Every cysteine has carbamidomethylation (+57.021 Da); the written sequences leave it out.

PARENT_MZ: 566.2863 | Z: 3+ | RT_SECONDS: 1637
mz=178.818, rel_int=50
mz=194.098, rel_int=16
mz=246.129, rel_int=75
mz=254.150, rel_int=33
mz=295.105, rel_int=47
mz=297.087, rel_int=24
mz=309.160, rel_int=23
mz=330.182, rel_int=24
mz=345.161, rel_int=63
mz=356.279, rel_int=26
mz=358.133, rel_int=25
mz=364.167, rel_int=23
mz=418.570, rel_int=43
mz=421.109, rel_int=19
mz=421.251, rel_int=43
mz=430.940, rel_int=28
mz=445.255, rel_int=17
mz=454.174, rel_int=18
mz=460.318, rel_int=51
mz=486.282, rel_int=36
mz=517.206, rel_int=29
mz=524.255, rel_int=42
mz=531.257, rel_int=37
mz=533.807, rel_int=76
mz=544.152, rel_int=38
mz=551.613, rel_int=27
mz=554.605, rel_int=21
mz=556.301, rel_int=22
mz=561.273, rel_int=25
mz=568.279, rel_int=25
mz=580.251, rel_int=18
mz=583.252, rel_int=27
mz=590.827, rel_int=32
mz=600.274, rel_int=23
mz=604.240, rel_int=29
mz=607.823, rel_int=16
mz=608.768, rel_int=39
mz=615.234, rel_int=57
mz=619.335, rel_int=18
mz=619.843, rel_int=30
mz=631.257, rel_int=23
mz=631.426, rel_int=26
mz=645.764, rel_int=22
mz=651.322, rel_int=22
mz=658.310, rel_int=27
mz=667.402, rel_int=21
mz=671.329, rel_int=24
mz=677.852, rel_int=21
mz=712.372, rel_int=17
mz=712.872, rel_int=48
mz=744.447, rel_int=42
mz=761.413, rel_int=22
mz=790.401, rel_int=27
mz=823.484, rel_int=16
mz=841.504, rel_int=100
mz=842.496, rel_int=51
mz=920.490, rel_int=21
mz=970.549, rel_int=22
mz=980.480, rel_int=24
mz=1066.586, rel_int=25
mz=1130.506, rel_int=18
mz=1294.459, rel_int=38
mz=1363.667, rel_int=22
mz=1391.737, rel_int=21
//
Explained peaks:
y(4)	460.318
y(6) +HF	744.447
y(7) +P	841.504
y(7)^2	421.251
y(9) +PQ	1066.586
y(9)^2	533.807
y(10)^2 +N	590.827
y(11)^2 +G	619.335
y(13)^2 +AD	712.372
b(3) +CLA	345.161
b(5) +DG	517.206
b(6) +N	631.257
y(7)-H2O	823.484
a(2)	246.129
Possible sequences: {"CLADGNPQPHFSIIK": "near certain"}
PTMs: only the fixed ones; Formula: C75H117N21O22S; Calculated mass: 1695.8403 Da; Mass error: -1.9 ppm; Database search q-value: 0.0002; Observed mass: 1695.837 Da; Residues whose order the peaks leave open: C1-L2, P7-Q8, H10-F11, S12-K15

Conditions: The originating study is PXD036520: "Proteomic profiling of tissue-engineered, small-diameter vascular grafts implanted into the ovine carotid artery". This sample is of Ovis aries origin. Proteomic profiling of biodegradable small-diameter tissue-engineered vascular grafts explanted from the sheep carotid artery after long-term implantation, to find molecular signatures of graft remodelling or failure. Grafts are compared with intact contralateral carotid arteries from the same animals. The digestion used trypsin. Instrument = timsTOF Pro.